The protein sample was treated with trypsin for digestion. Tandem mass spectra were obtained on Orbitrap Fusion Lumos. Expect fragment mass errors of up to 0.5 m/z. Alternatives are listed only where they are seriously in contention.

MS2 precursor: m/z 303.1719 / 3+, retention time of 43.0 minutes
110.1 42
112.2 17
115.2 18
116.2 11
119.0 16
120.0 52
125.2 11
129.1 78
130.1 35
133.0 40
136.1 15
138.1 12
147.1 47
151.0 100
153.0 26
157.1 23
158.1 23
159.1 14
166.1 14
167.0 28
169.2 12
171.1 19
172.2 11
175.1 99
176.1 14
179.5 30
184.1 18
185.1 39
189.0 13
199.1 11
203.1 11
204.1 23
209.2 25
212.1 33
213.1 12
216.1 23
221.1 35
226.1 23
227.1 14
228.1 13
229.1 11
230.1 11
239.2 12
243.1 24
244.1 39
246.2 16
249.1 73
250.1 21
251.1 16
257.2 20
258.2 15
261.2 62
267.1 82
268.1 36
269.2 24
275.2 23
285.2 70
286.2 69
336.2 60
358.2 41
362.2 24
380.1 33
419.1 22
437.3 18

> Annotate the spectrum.
147.1 (y1), 261.2 (y2), 358.2 (y3), 267.1 (b2), 380.1 (b3), 437.3 (b4), 129.1 (y1-H2O), 362.2 (b3-H2O), 110.1 (immonium H)

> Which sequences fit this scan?
EHLGLPNK
Match confidence: 99%

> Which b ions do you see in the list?
b2, b3 and b4.

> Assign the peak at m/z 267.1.
It is b2 at m/z 267.1: the first 2 residues (EH), charge 1+.

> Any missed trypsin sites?
Missed sites: 0.